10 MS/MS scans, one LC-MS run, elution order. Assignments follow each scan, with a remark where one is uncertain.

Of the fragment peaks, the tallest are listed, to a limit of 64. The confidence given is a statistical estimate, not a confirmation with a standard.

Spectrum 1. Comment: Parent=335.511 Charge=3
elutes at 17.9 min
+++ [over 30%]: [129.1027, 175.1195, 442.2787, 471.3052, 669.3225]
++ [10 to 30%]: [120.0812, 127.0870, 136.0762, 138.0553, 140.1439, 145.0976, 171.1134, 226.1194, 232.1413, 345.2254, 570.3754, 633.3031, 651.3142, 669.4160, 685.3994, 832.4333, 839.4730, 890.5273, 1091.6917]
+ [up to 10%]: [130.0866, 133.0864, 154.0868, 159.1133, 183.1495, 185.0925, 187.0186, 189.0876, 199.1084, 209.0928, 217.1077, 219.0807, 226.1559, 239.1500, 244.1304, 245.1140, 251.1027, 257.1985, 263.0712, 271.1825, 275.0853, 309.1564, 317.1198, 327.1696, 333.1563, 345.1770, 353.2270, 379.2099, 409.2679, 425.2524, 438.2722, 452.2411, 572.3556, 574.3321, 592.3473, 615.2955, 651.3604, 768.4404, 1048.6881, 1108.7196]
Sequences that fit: {"TAM[Oxidation]DKPLGR": 0.99}
Intensity explained: 27%
Cleavages seen: 8 of 8
Residues the ladder does not order: none
Assigned peaks: y1 = 175.1195; y2 = 232.1413; y3 = 345.2254; y4 = 442.2787; y5 = 570.3754; y6 = 685.3994; y7 = 832.4333; y8^2 = 452.2411; y4-NH3 = 425.2524; y7-CH4SO = 768.4404; y8-CH4SO = 839.4730; a2 = 145.0976

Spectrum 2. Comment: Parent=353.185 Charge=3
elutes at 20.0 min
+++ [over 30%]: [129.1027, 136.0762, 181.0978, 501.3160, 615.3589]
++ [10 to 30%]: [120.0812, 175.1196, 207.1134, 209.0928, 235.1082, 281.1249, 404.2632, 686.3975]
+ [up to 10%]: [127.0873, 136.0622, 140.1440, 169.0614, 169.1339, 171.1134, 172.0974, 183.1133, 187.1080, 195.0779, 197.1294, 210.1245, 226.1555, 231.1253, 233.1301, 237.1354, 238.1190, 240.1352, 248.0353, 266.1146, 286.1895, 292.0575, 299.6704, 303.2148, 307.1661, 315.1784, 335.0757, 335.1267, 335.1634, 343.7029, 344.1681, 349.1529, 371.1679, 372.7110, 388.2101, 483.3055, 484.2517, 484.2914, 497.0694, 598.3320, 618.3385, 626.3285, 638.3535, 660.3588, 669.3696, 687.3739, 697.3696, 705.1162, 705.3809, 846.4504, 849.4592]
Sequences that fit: unknown

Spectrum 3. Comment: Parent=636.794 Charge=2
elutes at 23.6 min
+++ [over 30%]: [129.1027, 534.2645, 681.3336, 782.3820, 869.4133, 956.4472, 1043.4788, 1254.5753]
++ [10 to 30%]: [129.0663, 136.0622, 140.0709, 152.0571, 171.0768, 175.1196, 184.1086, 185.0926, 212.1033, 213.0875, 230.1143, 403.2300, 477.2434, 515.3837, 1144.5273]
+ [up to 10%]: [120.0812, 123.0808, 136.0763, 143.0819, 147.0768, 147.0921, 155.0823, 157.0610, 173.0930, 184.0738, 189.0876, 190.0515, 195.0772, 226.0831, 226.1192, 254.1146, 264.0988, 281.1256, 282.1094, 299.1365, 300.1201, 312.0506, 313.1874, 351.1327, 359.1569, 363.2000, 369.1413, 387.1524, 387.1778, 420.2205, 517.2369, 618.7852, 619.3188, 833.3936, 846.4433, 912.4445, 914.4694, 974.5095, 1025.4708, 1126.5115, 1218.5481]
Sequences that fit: {"QTSSSTFGGGSTR": 0.99}
Intensity explained: 56%
Cleavages seen: 11 of 12
Residues the ladder does not order: S11-T12
Assigned peaks: y1 = 175.1196; y3 = 363.2000; y4 = 420.2205; y5 = 477.2434; y6 = 534.2645; y7 = 681.3336; y8 = 782.3820; y9 = 869.4133; y10 = 956.4472; y11 = 1043.4788; y12 = 1144.5273; b2 = 230.1143; y6-NH3 = 517.2369; y11-H2O = 1025.4708; y12-H2O = 1126.5115; b2-H2O = 212.1033; b2-NH3 = 213.0875; b3-H2O = 299.1365; b3-NH3 = 300.1201; b4-NH3 = 387.1524; int. TS-H2O = 171.0768; int. TS = 189.0876; immonium F = 120.0812

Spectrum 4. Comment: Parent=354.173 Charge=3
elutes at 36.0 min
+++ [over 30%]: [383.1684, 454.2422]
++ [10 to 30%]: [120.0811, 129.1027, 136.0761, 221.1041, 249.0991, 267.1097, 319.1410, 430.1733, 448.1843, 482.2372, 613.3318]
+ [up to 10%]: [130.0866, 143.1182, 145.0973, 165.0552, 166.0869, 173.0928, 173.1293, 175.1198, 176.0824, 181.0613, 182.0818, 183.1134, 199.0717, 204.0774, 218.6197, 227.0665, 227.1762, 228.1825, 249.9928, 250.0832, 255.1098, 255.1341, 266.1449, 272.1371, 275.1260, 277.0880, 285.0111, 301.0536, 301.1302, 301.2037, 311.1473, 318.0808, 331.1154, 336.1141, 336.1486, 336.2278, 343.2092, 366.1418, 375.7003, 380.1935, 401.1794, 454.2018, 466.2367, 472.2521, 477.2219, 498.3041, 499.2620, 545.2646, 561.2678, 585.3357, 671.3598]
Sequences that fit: {"EDRVIEHY": 0.98}
Intensity explained: 54%
Cleavages seen: 6 of 7
Residues the ladder does not order: D2-R3
Assigned peaks: y1 = 182.0818; y2 = 319.1410; y3 = 448.1843; y4 = 561.2678; y7^2 = 466.2367; b3 = 401.1794; b5 = 613.3318; y2-H2O = 301.1302; y3-H2O = 430.1733; b2-H2O = 227.0665; b3-H2O = 383.1684; b4-H2O = 482.2372; a5 = 585.3357; int. EH-H2O = 249.0991; int. EH = 267.1097; int. DR = 272.1371; int. IEH = 380.1935; int. RVIE = 498.3041; immonium Y = 136.0761

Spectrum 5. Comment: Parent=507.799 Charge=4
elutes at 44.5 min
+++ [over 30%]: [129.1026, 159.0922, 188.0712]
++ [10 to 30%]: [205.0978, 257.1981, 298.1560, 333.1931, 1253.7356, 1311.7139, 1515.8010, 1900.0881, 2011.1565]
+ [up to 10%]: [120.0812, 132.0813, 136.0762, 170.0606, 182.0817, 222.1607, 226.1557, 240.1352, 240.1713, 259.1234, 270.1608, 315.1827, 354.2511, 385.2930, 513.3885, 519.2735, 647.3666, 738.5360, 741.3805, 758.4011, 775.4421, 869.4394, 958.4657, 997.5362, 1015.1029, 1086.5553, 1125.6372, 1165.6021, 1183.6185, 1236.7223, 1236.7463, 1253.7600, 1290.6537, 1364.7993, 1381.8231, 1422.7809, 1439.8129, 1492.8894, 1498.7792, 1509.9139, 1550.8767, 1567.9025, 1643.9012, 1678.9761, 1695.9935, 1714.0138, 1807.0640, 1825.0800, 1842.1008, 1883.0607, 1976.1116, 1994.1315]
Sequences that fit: {"KKKKPKKEEEQKWKW": 0.99}
Intensity explained: 58%
Cleavages seen: 10 of 14
Residues the ladder does not order: P5-K6, K7-E10
Assigned peaks: y1 = 205.0978; y2 = 333.1931; y3 = 519.2735; y4 = 647.3666; y9 = 1290.6537; y11 = 1515.8010; y11^2 = 758.4011; y12 = 1643.9012; y14 = 1900.0881; b2 = 257.1981; b2^2 = 129.1026; b3 = 385.2930; b4 = 513.3885; b6 = 738.5360; b10 = 1253.7600; b11 = 1381.8231; b12 = 1509.9139; b13 = 1695.9935; y2-H2O = 315.1827; y11-NH3 = 1498.7792; y14-NH3 = 1883.0607; b2-NH3 = 240.1713; b11-NH3 = 1364.7993; b12-NH3 = 1492.8894; b13-NH3 = 1678.9761; b14-NH3 = 1807.0640; int. KP = 226.1557; int. KKP = 354.2511; int. PKKEEE = 741.3805; immonium W = 159.0922

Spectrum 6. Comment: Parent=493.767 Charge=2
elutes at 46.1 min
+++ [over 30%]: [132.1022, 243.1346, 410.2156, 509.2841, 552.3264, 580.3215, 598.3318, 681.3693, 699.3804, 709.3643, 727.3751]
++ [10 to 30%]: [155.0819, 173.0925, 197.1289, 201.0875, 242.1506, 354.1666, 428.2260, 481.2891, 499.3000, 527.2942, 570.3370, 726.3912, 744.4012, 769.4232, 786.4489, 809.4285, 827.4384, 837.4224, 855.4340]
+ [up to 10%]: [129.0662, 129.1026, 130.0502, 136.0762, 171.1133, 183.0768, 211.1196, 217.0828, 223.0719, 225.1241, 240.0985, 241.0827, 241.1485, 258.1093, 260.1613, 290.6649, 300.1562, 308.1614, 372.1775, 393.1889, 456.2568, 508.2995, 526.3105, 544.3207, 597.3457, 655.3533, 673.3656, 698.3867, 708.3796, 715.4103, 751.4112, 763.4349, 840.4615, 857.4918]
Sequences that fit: {"EAAGLREQL": 0.90, "ELEARQQL": 0.05}
The evidence is split between these peptides.
Intensity explained: 60%
Cleavages seen: 6 of 8
Residues the ladder does not order: G4-R6
Assigned peaks, assuming the first: y1 = 132.1022; y2 = 260.1613; y6 = 715.4103; y7 = 786.4489; y8 = 857.4918; b2 = 201.0875; b6 = 598.3318; b7 = 727.3751; b8 = 855.4340; y2-H2O = 242.1506; y2-NH3 = 243.1346; y3-NH3 = 372.1775; y4-H2O = 527.2942; y6-NH3 = 698.3867; y7-NH3 = 769.4232; y8-NH3 = 840.4615; b2-H2O = 183.0768; b6-H2O = 580.3215; b6-H2O^2 = 290.6649; b7-H2O = 709.3643; b8-H2O = 837.4224; a2 = 173.0925; a6 = 570.3370; a7 = 699.3804; a8 = 827.4384; int. AG = 129.0662; int. GL = 171.1133; int. EQ-H2O = 240.0985; int. EQ = 258.1093; int. GLRE = 456.2568

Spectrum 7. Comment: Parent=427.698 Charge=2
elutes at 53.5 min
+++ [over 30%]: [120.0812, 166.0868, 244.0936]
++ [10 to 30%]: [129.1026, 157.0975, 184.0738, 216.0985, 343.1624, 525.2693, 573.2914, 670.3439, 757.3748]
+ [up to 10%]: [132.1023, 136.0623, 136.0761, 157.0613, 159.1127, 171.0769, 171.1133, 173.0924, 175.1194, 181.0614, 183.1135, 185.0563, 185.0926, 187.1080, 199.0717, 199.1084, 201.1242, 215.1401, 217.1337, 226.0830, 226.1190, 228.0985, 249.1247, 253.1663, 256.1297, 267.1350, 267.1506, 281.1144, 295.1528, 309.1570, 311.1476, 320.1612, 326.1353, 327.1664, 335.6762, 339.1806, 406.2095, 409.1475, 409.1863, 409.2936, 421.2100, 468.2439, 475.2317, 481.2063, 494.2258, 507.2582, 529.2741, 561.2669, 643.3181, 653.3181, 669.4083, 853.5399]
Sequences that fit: {"NEVSSATF": 0.30}
Assigned peaks: y1 = 166.0868; y2 = 267.1350; b2 = 244.0936; b3 = 343.1624; y2-H2O = 249.1247; y3-H2O = 320.1612; y5-H2O = 494.2258; b2-H2O = 226.0830; b3-NH3 = 326.1353; a2 = 216.0985; int. VS-CO = 159.1127; int. AT = 173.0924; int. VS = 187.1080; immonium F = 120.0812

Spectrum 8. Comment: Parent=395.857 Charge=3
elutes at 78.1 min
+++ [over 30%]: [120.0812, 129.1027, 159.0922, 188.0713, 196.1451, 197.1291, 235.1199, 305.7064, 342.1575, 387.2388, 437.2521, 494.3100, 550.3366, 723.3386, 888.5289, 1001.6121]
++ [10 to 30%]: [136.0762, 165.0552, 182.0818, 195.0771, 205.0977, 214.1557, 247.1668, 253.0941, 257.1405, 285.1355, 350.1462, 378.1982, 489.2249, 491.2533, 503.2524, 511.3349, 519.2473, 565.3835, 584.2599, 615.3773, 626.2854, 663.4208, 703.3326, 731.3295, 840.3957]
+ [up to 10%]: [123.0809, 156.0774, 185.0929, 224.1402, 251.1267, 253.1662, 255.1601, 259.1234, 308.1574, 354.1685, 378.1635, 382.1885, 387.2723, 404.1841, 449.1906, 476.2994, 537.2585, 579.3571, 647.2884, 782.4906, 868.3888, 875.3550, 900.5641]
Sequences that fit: {"LPDHPHFHW": 0.98}
Intensity explained: 15%
Cleavages seen: 5 of 8
Residues the ladder does not order: L1-H4
Assigned peaks: y1 = 205.0977; y2 = 342.1575; y3 = 489.2249; y4 = 626.2854; y5 = 723.3386; immonium F = 120.0812; immonium W = 159.0922

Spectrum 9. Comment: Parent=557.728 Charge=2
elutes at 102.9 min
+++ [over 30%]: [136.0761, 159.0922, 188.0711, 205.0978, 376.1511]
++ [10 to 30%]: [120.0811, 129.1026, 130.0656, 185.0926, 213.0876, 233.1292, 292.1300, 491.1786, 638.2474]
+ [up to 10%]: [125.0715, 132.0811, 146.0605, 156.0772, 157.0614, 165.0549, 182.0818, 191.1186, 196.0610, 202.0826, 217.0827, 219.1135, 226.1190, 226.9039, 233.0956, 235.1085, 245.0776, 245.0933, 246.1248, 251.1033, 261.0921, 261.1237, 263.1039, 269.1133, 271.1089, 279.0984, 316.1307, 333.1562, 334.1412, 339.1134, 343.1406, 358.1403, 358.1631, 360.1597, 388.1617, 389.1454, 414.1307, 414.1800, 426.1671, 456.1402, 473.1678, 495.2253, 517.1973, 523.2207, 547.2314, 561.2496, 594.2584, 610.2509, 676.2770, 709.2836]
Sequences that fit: {"DPYDFANSW": 0.99}
Intensity explained: 59%
Cleavages seen: 7 of 8
Residues the ladder does not order: D1-P2
Assigned peaks: y1 = 205.0978; y2 = 292.1300; b2 = 213.0876; b3 = 376.1511; b4 = 491.1786; b5 = 638.2474; b6 = 709.2836; y3-H2O = 388.1617; y3-NH3 = 389.1454; b3-H2O = 358.1403; b4-H2O = 473.1678; a2 = 185.0926; a5 = 610.2509; int. FA-CO = 191.1186; int. NS = 202.0826; int. FA = 219.1135; int. PY-CO = 233.1292; int. DF-CO = 235.1085; int. YD-CO = 251.1033; int. PY = 261.1237; int. DF = 263.1039; int. YD = 279.0984; int. FAN = 333.1562; int. DFA = 334.1412; int. YDF = 426.1671; int. PYDF = 523.2207; int. PYDFA = 594.2584; immonium F = 120.0811; immonium Y = 136.0761; immonium W = 159.0922

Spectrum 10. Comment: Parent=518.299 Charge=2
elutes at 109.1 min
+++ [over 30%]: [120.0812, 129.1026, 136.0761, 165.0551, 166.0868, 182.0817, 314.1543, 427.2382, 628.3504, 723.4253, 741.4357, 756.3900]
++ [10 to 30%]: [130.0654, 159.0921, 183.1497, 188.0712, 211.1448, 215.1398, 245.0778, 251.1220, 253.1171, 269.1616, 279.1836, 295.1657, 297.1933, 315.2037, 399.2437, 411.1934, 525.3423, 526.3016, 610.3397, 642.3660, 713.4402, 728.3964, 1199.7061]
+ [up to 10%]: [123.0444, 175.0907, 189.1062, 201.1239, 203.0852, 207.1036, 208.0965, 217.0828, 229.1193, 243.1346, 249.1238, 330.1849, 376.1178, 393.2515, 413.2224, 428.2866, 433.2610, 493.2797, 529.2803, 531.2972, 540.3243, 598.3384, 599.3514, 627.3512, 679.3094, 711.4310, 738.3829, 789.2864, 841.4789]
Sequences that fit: {"KSVPLCILY": 0.95}
Intensity explained: 43%
Cleavages seen: 5 of 8
Residues the ladder does not order: K1-V3, P4-L5
Assigned peaks: y1 = 182.0817; y2 = 295.1657; b3 = 315.2037; b5 = 525.3423; b6 = 628.3504; b7 = 741.4357; b3-H2O = 297.1933; b6-H2O = 610.3397; b7-H2O = 723.4253; a7 = 713.4402; int. PLC = 314.1543; int. LCI = 330.1849; int. VPLC = 413.2224; int. PLCI = 427.2382; int. PLCIL = 540.3243; immonium Y = 136.0761

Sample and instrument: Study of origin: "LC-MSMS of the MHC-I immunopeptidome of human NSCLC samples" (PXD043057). In terms of species, the sample is from Homo sapiens. Sample conditions: material: lung tumor tissue; clinical group: non-small cell lung carcinoma; extract: MHC class I immunoprecipitation (W6/32), eluted peptides. No digest: the peptides were measured without adding a protease. Note that the instrument was orbitrap.